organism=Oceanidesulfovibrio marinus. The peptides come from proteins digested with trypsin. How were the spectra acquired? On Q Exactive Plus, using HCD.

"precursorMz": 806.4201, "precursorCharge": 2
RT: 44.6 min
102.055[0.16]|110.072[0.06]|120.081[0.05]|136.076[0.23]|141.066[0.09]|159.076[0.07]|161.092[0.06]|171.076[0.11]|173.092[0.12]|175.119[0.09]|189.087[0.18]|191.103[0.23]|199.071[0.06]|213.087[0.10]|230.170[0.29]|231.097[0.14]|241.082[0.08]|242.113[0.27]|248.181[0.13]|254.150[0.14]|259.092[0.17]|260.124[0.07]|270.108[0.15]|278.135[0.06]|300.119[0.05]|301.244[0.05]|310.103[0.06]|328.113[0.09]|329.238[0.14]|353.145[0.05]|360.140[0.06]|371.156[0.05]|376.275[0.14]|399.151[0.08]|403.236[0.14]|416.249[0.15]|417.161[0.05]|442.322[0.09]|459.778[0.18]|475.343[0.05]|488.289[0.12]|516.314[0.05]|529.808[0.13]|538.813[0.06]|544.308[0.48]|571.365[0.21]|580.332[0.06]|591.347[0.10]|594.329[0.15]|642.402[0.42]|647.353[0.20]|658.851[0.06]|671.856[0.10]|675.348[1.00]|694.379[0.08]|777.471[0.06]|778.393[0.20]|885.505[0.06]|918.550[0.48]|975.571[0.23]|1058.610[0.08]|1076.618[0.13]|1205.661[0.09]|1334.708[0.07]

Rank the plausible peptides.
(tmt)-VIEAYLGTEESTA
Certainty: very high, 99%

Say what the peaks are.
imm(E) 102.055 | imm(Y) 136.076 | y2-H2O 173.092 | y2 191.103 | intact tag 230.170 | y3-H2O 260.124 | y3 278.135 | a1 301.244 | b1 329.238 | int. TEE 360.140 | int. GTEE 417.161 | b2 442.322 | b3 571.365 | b4 642.402 | b6 918.550 | b7 975.571 | b8-H2O 1058.610 | b8 1076.618 | b9 1205.661 | b10 1334.708

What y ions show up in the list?
y2 and y3.

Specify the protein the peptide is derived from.
ABC transporter ATP-binding protein (E8L03_13480, A0ABX6NGW8), residues 244 to 256; the same sequence is also encoded elsewhere (other genes: 1).

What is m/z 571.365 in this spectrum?
m/z 571.365 is due to b3, that is, the first 3 residues (VIE), charge 1+.

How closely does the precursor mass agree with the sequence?
Calculation gives m/z 806.4194, hence an error of +0.9 ppm.